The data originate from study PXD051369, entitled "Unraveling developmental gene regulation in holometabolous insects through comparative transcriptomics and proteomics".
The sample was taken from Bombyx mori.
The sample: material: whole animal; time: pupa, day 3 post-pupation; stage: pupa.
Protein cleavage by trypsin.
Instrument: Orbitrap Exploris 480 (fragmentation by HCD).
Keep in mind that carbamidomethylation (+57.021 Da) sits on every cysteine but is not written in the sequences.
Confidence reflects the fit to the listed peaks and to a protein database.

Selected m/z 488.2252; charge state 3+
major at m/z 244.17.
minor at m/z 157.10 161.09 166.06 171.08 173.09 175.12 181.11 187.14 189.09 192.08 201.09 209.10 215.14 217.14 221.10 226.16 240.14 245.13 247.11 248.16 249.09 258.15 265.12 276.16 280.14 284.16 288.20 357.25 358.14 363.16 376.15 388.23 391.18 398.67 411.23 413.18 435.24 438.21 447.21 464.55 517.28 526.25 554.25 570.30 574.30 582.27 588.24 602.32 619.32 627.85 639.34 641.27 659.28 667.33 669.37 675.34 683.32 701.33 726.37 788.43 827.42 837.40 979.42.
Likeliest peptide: AHAESYHLYN[+0.9840]EK
ID confidence: 90%
PTMs: deamidation on N10
Elemental formula: C65H91N17O22
Precursor error: +0.9 ppm
Explained intensity: 12%
Protein: beta-glucosidase (692627, Q86D78)
Residues: 220-231
Residues the ladder does not order: E4-Y6, E11-K12
Fragment matches: y2 = 276.16; y3 = 391.18; y4 = 554.25; y5 = 667.33; y11 3+ = 464.55; b2 = 209.10; b3 = 280.14; b6 = 659.28; b7 2+ = 398.67; y2-H2O = 258.15; b6-H2O = 641.27; a2 = 181.11